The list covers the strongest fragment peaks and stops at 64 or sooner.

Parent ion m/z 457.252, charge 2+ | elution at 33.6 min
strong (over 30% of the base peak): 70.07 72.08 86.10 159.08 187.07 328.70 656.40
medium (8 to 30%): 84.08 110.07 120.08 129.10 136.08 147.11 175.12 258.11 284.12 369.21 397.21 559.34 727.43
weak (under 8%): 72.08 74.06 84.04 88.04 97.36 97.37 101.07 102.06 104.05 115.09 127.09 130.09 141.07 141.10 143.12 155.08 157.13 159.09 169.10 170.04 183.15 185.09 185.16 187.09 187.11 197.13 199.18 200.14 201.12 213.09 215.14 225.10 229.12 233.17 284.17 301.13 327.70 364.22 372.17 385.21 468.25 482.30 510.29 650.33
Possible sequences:
* DAAPADIIK [0.98]
Mods: none; Calculated mass: 912.4916 Da; Bonds covered: 4 of 8; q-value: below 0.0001; Stretches of unproven order: D1-A2, A5-I8
Peak labels:
147.11 → y1
559.34 → y5
656.40 → y6
328.70 → y6++
727.43 → y7
364.22 → y7++
187.07 → b2
258.11 → b3
129.10 → y1-H2O
130.09 → y1-NH3
88.04 → a1
159.08 → a2
141.10 → int(AP-CO)
169.10 → int(AP)
201.12 → int(DI-CO)
229.12 → int(DI)
284.12 → int(PAD)
397.21 → int(PADI)
510.29 → int(PADII)
70.07 → immonium P
84.08 → immonium K-NH3
86.10 → immonium L/I

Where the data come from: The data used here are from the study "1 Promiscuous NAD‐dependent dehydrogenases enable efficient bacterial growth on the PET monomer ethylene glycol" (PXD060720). The biological material was derived from Paracoccus denitrificans SD1. Recorded for this sample: material: cells. Digestion enzyme: trypsin. Note that the data were acquired on Orbitrap Exploris 480 with HCD fragmentation.